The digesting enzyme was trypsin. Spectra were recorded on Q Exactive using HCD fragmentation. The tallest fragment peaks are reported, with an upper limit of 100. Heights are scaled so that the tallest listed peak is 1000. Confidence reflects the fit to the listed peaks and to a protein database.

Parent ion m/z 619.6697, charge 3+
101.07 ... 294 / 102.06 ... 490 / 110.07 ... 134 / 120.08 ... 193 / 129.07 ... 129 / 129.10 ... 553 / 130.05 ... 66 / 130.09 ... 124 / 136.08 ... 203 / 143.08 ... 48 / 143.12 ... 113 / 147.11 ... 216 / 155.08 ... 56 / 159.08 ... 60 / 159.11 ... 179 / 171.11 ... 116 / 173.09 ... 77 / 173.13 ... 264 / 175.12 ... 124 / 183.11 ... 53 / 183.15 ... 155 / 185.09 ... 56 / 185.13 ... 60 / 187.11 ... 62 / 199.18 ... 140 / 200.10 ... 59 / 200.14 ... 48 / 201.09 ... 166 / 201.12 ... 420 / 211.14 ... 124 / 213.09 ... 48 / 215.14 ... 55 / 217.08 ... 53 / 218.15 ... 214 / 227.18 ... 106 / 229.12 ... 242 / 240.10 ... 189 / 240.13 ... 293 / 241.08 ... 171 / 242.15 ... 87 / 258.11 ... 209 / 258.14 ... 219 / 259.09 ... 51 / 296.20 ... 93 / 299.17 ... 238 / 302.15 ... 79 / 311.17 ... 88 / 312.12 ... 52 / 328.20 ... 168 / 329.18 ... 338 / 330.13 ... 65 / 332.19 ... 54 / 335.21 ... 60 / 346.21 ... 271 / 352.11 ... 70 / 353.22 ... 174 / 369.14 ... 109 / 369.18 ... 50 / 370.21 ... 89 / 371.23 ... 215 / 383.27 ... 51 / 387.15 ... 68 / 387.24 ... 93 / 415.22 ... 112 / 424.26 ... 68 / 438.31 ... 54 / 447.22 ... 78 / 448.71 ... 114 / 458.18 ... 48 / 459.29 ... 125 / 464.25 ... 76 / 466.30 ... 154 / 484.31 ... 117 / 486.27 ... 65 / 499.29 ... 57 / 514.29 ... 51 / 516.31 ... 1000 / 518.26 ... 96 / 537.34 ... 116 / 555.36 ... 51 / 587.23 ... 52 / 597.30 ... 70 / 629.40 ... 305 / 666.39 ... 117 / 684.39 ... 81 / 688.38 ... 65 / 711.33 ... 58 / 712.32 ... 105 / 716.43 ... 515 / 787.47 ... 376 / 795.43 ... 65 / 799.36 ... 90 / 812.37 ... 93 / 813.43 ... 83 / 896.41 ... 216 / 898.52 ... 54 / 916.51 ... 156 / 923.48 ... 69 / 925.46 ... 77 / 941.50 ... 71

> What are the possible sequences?
#1 EKLLAEEQEASIGIQAK | firm, 99%

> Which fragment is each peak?
Q immonium 101.07
a1+ 102.06
y1-H2O+ 129.10
y1-NH3+ 130.09
int. IG-CO 143.12
y1+ 147.11
int. AS 159.08
int. IG 171.11
int. AE-CO 173.09
int. LA 185.13
int. LL-CO 199.18
int. QA 200.10
y2-H2O+ 200.14
int. AE 201.09
y2-NH3+ 201.12
y2+ 218.15
int. LL 227.18
int. EQ-H2O 240.10
b2-H2O+ 240.13
int. EE-H2O 241.08
int. IQ 242.15
int. EQ 258.11
b2+ 258.14
int. EE 259.09
int. GIQ 299.17
int. AEE-H2O 312.12
y3-H2O+ 328.20
y3-NH3+ 329.18
int. AEE 330.13
y3+ 346.21
b3-H2O+ 353.22
int. EEQ-H2O 369.14
int. GIQA 370.21
b3+ 371.23
int. EEQ 387.15
y4+ 459.29
b4-H2O+ 466.30
b4+ 484.31
y5-NH3+ 499.29
y5+ 516.31
b5-H2O+ 537.34
y6+ 629.40
b6-H2O+ 666.39
b6+ 684.39
y7+ 716.43
y8+ 787.47
b7-H2O+ 795.43
b7+ 813.43
y9+ 916.51
b8-H2O+ 923.48
b8+ 941.50

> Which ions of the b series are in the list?
b2, b3, b4, b6, b7 and b8.

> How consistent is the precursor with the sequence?
theoretical_mz=619.6703; error=-1.0 ppm.

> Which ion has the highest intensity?
Identity of m/z 516.31: y5+ - the last 5 residues (GIQAK), charge 1+.